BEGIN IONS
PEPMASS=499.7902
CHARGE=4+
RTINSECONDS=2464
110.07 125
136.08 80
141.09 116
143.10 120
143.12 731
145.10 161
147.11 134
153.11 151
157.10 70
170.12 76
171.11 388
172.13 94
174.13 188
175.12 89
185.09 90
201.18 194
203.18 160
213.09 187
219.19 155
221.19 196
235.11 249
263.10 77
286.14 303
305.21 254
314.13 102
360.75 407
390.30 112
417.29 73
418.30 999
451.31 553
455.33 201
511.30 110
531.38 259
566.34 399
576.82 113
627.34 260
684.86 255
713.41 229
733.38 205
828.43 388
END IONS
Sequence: (itraq8)-LIPDTMADDIRK(itraq8), 99%
Mods: an iTRAQ 8-plex tag on the N-terminus and an iTRAQ 8-plex tag on K12 | Elemental formula: C73[13C]14H150N22[15N]2O26S | Theoretical neutral mass: 1995.1284 Da | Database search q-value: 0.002 | Source protein: Small ribosomal subunit protein eS1 (C7M84_002597, A0A3R7MJX1) | Protein positions: 191-202 | Organism: Penaeus vannamei | Residues whose order the peaks leave open: A7-D9, I10-R11
Assignments:
* 314.13 = int. PDT
* 360.75 = y3++
* 390.30 = a1
* 418.30 = b1
* 451.31 = y1
* 511.30 = y6++
* 531.38 = b2
* 576.82 = y7++
* 627.34 = y8++
* 684.86 = y9++
* 733.38 = y10++

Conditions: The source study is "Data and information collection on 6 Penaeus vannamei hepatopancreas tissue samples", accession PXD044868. The sample comes from Penaeus vannamei. Conditions of this sample: material: hepatopancreas; treatment: white spot syndrome virus infection; time: 12 h post infection. Cleaved with trypsin. Run on Q Exactive HF.